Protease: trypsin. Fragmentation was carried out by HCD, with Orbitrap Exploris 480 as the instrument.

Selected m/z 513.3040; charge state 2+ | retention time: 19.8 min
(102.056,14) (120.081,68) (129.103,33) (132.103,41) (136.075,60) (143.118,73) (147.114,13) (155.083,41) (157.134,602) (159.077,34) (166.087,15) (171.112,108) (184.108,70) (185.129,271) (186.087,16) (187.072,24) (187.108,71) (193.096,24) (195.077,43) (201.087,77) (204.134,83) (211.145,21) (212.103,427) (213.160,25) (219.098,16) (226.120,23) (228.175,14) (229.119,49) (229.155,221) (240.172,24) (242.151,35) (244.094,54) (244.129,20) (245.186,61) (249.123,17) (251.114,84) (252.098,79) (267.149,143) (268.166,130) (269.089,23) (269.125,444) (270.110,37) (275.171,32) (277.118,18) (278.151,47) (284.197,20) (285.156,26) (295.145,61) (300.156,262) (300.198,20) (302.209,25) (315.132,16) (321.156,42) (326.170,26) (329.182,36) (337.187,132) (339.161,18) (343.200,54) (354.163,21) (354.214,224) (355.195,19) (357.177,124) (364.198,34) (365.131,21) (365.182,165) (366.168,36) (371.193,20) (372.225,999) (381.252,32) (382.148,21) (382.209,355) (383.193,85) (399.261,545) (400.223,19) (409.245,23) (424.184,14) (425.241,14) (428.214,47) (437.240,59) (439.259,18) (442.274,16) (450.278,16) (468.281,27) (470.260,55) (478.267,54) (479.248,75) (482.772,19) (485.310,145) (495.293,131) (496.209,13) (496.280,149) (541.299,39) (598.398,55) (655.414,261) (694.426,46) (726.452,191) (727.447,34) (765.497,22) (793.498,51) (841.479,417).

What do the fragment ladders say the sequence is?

At charge 2+, a precursor m/z of 513.3040 gives a neutral mass of 1024.593 Da.

y series | from C-terminus | start H2O + H+ (19.018):
y1 147.114: +128.096 = K
y2 204.134: +57.020 = G
y3 275.171: +71.037 = A
y4 372.225: +97.054 = P
y5 485.310: +113.085 = L/I
y6 598.398: +113.088 = L/I
y7 655.414: +57.016 = G
y8 726.452: +71.038 = A
y9 841.479: +115.027 = D
Delta mass, final y ion to intact peptide (MH+): 184.12 = a gap, perhaps A + L/I

Reading the b ions from the N-terminus, with a proton (1.007) as the start:
b2 185.129: +184.122 = a gap, perhaps A + L/I
b3 300.156: +115.027 = D
b4 371.193: +71.037 = A
b5 428.214: +57.021 = G
b6 541.299: +113.085 = L/I

These singly charged ions give only part of the sequence: {184.122}DAGLLPAGK. L is written for L/I.

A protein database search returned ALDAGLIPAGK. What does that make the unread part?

The gap of 184.122 is AL, calculated 184.121.
The peptide's calculated mass is 1024.592 Da.

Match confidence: very strong
Explained peaks: y4 372.225, a2 157.134, y9 841.479, b2 185.129, b3 300.156, y7 655.414, y4-H2O 354.214, y8 726.452, y5 485.310, LDAG internal 357.177, y2 204.134, y2-NH3 187.108, y6 598.398, DAG internal 244.094, a4 343.200, b5 428.214, b6 541.299, AGL internal 242.151, y1-H2O 129.103, y3 275.171, GLIP internal 381.252, y5-NH3 468.281, PAG internal 226.120, b4 371.193, GLI internal 284.197, a5 400.223, y4-NH3 355.195, y1 147.114